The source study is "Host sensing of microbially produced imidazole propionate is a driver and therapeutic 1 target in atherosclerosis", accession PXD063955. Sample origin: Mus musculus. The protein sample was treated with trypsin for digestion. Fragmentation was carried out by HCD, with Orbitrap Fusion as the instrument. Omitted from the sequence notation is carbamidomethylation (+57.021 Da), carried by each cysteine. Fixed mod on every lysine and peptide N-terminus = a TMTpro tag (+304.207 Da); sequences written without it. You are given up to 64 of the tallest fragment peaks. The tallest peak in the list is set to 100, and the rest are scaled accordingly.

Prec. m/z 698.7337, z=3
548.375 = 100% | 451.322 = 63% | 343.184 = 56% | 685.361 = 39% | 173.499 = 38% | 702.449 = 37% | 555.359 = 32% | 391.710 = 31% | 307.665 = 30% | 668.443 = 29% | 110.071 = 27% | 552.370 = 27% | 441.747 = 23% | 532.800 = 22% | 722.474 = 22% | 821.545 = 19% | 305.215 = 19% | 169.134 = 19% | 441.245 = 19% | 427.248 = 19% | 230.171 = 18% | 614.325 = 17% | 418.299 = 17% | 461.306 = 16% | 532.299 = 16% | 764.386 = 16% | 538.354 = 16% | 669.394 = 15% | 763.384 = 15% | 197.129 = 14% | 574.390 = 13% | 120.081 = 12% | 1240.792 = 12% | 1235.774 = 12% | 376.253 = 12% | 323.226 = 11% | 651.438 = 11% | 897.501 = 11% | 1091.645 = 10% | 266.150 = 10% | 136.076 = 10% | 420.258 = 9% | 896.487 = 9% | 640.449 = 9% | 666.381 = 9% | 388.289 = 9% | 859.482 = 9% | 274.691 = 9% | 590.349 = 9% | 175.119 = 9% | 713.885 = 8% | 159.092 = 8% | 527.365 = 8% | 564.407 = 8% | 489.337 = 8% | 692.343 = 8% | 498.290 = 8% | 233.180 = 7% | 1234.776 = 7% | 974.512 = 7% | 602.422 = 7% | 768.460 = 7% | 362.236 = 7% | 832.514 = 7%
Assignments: 451.322 [y1], 538.354 [y2], 669.394 [y3], 768.460 [y4], 897.501 [y5], 713.885 [y10^2], 418.299 [b1], 555.359 [b2], 668.443 [b3], 590.349 [b8-H2O^2], 527.365 [a2], 640.449 [a3], 266.150 [PPA internal], 110.071 [Imm-H], 136.076 [Imm-Y], 305.215 [cleaved tag]
Suggested sequence: LHIPPAYTEVMSK [99%]
Modified residues: only the fixed ones; Formula: C84[13C]14H158N18[15N]4O25S; Matched intensity: 25%; Cleavages seen: 8 of 12; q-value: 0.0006; Source protein: TBC1 domain family member 8B (Tbc1d8b, A3KGB4); Protein positions: 904-916; Protein's organism: Mus musculus; Neutral mass: 2093.179 Da